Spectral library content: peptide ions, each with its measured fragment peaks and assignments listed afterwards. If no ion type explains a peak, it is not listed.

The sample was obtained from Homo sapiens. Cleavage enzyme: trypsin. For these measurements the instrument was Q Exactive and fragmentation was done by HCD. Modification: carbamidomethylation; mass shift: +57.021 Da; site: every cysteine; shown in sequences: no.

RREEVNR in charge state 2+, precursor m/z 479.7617
(157.108; 7) "y1-18"
(158.092; 2) "y1-17"
(175.119; 15) "y1"
(272.132; 2) "y2-17"
(296.182; 3) "b2-17"
(313.209; 11) "b2"
(388.230; 6) "y3"
(392.707; 4) "b6^2+"
(393.199; 7) "y6-17^2+"
(401.712; 20) "y6^2+"
(442.249; 2) "b3"
(470.757; 15) "precursor-18^2+"
(471.250; 100) "precursor-17^2+"
(499.262; 2) "y4-18"
(517.271; 4) "y4"
(554.269; 4) "b4-17"
(628.303; 9) "y5-18"
(646.315; 9) "y5"
(653.336; 2) "b5-17"
(767.380; 4) "b6-17"
(784.408; 6) "b6"
(785.396; 6) "y6-17"
(802.418; 7) "y6"
Estimated confidence: high, 99%

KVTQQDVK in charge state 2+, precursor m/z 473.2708
(129.102; 100) "y1-18"
(130.086; 22) "y1-17"
(147.113; 40) "y1"
(211.145; 3) "b2-17"
(228.171; 4) "b2"
(246.181; 46) "y2"
(343.160; 3) "internal-QDV"
(361.210; 4) "y3"
(464.756; 8) "precursor-17^2+"
(489.267; 7) "y4"
(600.302; 3) "y5-17"
(617.327; 3) "y5"
(683.341; 6) "b6-17"
(700.364; 22) "b6"
(718.373; 48) "y6"
(799.436; 4) "b7"
(817.438; 24) "y7"
Estimated confidence: high, 99%

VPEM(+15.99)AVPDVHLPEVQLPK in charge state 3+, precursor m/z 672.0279
(129.102; 11) "y1-18"
(147.113; 10) "y1"
(169.134; 10) "a2"
(197.129; 9) "b2"
(199.108; 11) "internal-PE-28"
(213.087; 7) "internal-PD"
(223.156; 7) "internal-HL-28"
(226.155; 11) "y2-18"
(227.103; 26) "internal-PE"
(237.135; 23) "internal-VH"
(244.166; 48) "y2"
(251.151; 10) "internal-HL"
(318.148; 7) "internal-M(+15.99)AV"
(326.171; 18) "b3"
(340.186; 9) "internal-LPE"
(350.219; 17) "internal-VHL"
(357.249; 8) "y3"
(374.138; 18) "internal-PEM(+15.99)"
(405.741; 7) "y7^2+"
(445.175; 16) "internal-PEM(+15.99)A"
(449.214; 8) "internal-PDVH"
(454.229; 27) "internal-PEVQ"
(480.247; 8) "b5-64"
(516.250; 17) "a5"
(530.815; 7) "y9^2+"
(544.244; 44) "b5"
(546.263; 32) "b10^2+"
(562.298; 13) "internal-PDVHL"
(567.314; 33) "internal-PEVQL"
(579.314; 8) "b6-64"
(580.345; 11) "y10^2+"
(584.376; 8) "y5"
(615.315; 7) "a6"
(639.004; 10) "y17^3+"
(643.312; 25) "b6"
(686.384; 13) "y12^2+"
(715.854; 6) "b13^2+"
(791.395; 8) "b8-64"
(810.472; 100) "y7"
(855.392; 27) "b8"
(923.557; 23) "y8"
(954.461; 26) "b9"
(1060.623; 5) "y9"
(1371.769; 10) "y12"
Estimated confidence: fairly high, 95%